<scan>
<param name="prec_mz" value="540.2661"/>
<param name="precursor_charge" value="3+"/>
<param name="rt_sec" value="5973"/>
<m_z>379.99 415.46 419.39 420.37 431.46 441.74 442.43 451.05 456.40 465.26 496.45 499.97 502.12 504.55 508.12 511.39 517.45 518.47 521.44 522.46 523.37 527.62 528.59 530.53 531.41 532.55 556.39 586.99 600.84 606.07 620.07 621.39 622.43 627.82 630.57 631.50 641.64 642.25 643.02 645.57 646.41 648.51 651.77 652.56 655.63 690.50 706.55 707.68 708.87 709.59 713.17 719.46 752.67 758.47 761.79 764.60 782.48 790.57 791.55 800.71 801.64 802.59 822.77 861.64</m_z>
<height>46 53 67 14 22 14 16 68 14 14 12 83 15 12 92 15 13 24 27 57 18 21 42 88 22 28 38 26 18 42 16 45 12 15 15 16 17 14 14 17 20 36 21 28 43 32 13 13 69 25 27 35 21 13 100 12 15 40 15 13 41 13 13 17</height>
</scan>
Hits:
* PPDVPDHAAYHPFR (99%)
Molecular formula: C75H103N21O20
Theoretical neutral mass: 1617.7688 Da
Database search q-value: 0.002
From protein: Inter-alpha-trypsin inhibitor heavy chain H4 (ITIH4, Q14624)
Neutral mass: 1617.776 Da
Assigned peaks: b7++ (379.99), b8++ (415.46), y3 (419.39), y3 iso1 (420.37), y7++ (431.46), b9++ (451.05), y8++ (499.97), y13+++ (508.12), b10++ (532.55), y4 (556.39), b11++ (600.84), y10++ (606.07), b6 (621.39), b6 iso1 (622.43), y11++ (655.63), y12++ (713.17), y5 (719.46), b7 (758.47), y13++ (761.79), y6 (790.57), y6 iso1 (791.55)

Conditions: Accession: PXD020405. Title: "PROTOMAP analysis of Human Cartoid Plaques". Taxon: Homo sapiens. Experimental condition: material: carotid atherosclerotic plaque tissue; clinical group: carotid atherosclerosis; method: SDS-PAGE in-gel tryptic digest, label-free LC-MS/MS; fraction: gel band 4. The proteins underwent trypsin digestion. Peptide fragmentation: CID. Expect fragment mass errors of up to 0.5 m/z.